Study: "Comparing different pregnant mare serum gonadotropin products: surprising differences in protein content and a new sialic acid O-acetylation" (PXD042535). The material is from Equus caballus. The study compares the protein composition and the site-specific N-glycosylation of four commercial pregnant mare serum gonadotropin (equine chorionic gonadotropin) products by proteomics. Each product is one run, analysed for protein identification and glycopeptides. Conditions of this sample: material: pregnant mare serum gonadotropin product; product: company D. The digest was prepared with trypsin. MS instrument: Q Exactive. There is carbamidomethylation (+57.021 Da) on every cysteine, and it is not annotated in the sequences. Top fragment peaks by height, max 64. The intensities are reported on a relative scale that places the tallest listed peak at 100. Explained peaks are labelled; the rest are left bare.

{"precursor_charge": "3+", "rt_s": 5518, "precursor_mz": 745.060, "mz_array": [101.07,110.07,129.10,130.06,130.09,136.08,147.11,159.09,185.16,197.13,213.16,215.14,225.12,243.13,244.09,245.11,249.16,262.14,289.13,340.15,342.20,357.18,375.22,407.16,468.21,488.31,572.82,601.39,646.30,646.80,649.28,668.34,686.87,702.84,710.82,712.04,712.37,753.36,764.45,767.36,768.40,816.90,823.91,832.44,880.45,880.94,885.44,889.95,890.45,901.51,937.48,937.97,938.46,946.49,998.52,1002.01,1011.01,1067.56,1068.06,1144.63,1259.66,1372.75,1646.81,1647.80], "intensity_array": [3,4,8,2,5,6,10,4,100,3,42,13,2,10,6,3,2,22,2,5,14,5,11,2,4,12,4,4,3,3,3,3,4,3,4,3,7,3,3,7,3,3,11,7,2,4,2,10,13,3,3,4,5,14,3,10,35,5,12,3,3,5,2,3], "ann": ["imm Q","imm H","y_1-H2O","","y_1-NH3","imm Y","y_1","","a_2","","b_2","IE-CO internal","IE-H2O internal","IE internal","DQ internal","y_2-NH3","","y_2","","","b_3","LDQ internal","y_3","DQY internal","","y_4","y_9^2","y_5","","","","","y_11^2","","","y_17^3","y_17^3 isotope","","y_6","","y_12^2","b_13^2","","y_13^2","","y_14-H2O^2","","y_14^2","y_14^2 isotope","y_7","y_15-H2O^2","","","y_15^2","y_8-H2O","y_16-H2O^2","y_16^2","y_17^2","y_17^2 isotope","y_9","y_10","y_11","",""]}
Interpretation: VIELDQYLDKDHYILIDK
ID confidence: 90%
Chemical formula: C103H161N23O32
Theoretical neutral mass: 2232.1678 Da
Matched intensity: 85%
Protein match: Ectonucleotide pyrophosphatase/phosphodiesterase family member 5 (ENPP5, A0A3Q2HFH0)
Residues: 249-266
Order not shown by the fragments: K10-D11